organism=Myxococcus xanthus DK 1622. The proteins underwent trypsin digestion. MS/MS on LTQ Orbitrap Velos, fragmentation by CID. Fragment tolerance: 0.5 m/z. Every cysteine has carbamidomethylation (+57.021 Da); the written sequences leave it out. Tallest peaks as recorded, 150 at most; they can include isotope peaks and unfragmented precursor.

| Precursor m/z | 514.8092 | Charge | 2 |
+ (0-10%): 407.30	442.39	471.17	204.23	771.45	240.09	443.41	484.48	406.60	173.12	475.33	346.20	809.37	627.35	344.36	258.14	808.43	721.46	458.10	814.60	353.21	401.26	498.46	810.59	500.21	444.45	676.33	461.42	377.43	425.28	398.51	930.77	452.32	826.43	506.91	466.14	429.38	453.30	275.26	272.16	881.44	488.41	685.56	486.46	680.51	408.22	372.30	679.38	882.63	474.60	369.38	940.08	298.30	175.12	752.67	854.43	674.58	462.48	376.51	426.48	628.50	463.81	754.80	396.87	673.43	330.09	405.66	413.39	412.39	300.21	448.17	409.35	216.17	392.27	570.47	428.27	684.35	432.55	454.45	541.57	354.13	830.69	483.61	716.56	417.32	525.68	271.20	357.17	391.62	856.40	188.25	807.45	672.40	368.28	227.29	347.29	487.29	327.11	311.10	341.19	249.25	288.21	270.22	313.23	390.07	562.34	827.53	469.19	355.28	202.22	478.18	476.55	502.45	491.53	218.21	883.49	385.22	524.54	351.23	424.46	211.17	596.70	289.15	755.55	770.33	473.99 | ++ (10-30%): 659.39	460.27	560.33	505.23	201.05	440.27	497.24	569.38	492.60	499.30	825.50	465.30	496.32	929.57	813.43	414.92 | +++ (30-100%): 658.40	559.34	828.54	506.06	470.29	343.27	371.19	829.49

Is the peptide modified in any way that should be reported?
None.

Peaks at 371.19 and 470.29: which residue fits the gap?
The gap is 99.10, which matches valine (V), residue mass 99.07.

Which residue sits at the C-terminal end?
Lysine, K.

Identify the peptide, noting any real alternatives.
VTGLVVNAAGK, confident, 99%

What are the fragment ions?
173.12 (a2); 201.05 (b2); 204.23 (y2); 240.09 (b3-H2O); 275.26 (y3); 343.27 (a4); 346.20 (y4); 353.21 (b4-H2O); 371.19 (b4); 372.30 (b4 isotope); 414.92 (y9^2+); 452.32 (b5-H2O); 460.27 (y5); 461.42 (y5 isotope); 465.30 (y10^2+); 470.29 (b5); 471.17 (b5 isotope); 506.06 (p-H2O^2+); 559.34 (y6); 560.33 (y6 isotope); 569.38 (b6); 570.47 (b6 isotope); 658.40 (y7); 659.39 (y7 isotope); 771.45 (y8); 808.43 (b9-NH3); 825.50 (b9); 826.43 (b9 isotope); 828.54 (y9); 829.49 (y9 isotope); 929.57 (y10)

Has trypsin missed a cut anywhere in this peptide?
Zero.

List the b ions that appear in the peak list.
b2, b4, b5, b6 and b9.

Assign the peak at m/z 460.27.
m/z: 460.27 | Ion: y5 | Description: the last 5 residues (NAAGK), charge 1+

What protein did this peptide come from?
Retron Mx162 reverse transcriptase (P23072), residues 402 to 412; number of other genes with the same peptide: 2.